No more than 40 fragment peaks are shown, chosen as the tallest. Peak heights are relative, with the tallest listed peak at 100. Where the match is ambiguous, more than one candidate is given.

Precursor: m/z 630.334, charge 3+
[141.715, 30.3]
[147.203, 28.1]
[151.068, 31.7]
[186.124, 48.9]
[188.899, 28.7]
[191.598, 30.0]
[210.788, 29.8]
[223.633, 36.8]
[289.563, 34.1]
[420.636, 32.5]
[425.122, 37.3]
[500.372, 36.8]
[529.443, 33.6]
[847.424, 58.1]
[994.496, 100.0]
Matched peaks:
y7 847.424
y8 +F 994.496
b2 +GK 186.124
Ranking: {"GKKPDQQIFDDINSRK": 0.60}

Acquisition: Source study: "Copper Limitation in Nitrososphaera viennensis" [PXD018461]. Species: Nitrososphaera viennensis EN76. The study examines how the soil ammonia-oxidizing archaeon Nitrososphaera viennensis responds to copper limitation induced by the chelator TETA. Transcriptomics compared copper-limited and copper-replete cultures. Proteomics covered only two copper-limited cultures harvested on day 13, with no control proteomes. Experimental condition: strain: EN76; material: cells; treatment: copper limitation (TETA chelator); time: 13 days; extract: TRIzol protein extract. The protease used was trypsin. These spectra were measured on Q Exactive Plus. Charge deconvolution was applied to those fragments whose charge was readable.